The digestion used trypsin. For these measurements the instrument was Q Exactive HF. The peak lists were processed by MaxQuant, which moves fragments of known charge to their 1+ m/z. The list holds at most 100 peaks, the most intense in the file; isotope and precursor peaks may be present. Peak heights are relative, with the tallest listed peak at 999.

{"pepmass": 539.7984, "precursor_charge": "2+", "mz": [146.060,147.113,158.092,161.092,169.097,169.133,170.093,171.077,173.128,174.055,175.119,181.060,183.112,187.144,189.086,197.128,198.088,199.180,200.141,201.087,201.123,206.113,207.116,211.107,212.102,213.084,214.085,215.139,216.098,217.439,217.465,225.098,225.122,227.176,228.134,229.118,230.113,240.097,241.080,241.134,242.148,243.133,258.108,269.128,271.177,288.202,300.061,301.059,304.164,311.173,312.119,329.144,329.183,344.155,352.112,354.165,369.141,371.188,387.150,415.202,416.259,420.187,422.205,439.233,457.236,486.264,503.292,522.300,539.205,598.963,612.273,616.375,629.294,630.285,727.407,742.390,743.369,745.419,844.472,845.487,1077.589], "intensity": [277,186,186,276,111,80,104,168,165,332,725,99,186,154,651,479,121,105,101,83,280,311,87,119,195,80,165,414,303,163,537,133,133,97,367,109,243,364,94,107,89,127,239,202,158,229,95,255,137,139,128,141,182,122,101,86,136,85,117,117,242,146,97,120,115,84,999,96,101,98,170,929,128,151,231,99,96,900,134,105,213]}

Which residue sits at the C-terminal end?
Arginine, symbol R.

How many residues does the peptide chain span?
Length: 9 residues.

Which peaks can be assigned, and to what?
158.092: y1-NH3
175.119: y1
201.123: a2
211.107: b2-H2O
229.118: b2
271.177: y2-NH3
288.202: y2
311.173: internal LSQ-H2O
329.183: internal LSQ
416.259: y3
486.264: y4-NH3
503.292: y4
616.375: y5

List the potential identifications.
LDSFLSQLR
Assignment confidence: confident, 99%

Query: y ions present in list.
y1, y2, y3, y4 and y5.